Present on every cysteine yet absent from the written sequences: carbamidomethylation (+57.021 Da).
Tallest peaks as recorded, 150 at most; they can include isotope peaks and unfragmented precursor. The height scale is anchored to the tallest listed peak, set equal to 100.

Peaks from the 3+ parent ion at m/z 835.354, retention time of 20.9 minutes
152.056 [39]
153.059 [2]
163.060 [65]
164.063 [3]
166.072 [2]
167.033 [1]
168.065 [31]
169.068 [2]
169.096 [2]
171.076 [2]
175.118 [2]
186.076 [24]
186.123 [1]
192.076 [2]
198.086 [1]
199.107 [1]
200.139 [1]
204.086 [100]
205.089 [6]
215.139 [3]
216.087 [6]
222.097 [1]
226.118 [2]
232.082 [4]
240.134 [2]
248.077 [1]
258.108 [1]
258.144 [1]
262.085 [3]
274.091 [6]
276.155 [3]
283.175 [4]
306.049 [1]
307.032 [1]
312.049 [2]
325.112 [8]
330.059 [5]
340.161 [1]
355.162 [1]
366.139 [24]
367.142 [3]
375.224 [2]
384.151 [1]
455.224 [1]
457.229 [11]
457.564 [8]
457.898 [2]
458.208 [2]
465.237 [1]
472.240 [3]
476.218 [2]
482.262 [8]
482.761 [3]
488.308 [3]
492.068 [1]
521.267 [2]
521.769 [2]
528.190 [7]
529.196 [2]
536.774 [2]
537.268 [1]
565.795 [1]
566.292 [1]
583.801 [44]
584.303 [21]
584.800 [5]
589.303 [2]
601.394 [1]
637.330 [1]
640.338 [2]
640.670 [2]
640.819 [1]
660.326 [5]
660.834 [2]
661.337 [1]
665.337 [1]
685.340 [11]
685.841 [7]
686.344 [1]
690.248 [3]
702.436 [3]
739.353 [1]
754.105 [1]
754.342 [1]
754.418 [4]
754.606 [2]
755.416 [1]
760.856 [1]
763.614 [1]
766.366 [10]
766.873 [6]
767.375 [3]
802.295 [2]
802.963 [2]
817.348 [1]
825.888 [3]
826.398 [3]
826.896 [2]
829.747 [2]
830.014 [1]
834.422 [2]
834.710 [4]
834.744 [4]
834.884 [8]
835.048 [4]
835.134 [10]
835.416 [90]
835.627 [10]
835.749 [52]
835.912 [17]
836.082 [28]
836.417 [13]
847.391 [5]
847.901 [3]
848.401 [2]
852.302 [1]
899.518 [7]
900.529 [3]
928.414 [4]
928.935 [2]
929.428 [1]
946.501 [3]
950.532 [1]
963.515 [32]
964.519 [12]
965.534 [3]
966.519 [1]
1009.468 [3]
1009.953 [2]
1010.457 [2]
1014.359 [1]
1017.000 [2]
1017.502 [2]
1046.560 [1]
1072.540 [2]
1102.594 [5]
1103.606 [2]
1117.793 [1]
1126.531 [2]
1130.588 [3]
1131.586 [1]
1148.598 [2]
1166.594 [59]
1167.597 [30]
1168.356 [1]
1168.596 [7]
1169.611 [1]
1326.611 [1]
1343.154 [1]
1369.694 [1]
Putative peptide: NM(+15.99)TLLVEK, glycosylated (about 1541 Da of glycan, composition uncertain) (strong)
Annotated peaks: ox HexNAc 204.086, Y1 1166.594, Y1 2+ 583.801, Y0 963.515, ox HexNAc-2H2O 168.065, Y1 iso1 1167.597, ox HexNAc-H2O 186.076, ox HexHexNAc 366.139, Y1 2+ iso1 584.303, Y0 iso1 964.519, Y2 3+ 457.229, Y2 2+ 685.340, Y3 2+ 766.366, Y2 3+ iso1 457.564, Y0 2+ 482.262, ox Hex2HexNAc 528.190, Y2 2+ iso1 685.841, Y1 iso2 1168.596, ox HexNAc iso1 205.089, Y3 2+ iso1 766.873, Y4 2+ 847.391, Y1 2+ iso2 584.800, Y5 2+ 928.414, ox HexHexNAc iso1 367.142, Y0 2+ iso1 482.761, y6 702.436, y2 276.155, Y3 2+ iso2 767.375, b2 262.085, int. TL 215.139, y4 488.308, b4 476.218, b5 589.303, y3 375.224, ox HexNAc-2H2O iso1 169.068, b4-H2O 458.208, ox Hex2HexNAc iso1 529.196, Y2 3+ iso2 457.898, y5 601.394, Y2 2+ iso2 686.344, y2-H2O 258.144, Y2 1369.694, b2-CH4SO 198.086

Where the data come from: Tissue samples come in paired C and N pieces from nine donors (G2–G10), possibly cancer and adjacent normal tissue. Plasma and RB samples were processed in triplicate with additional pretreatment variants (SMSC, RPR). Digestion was done with trypsin. Fragmentation technique: HCD.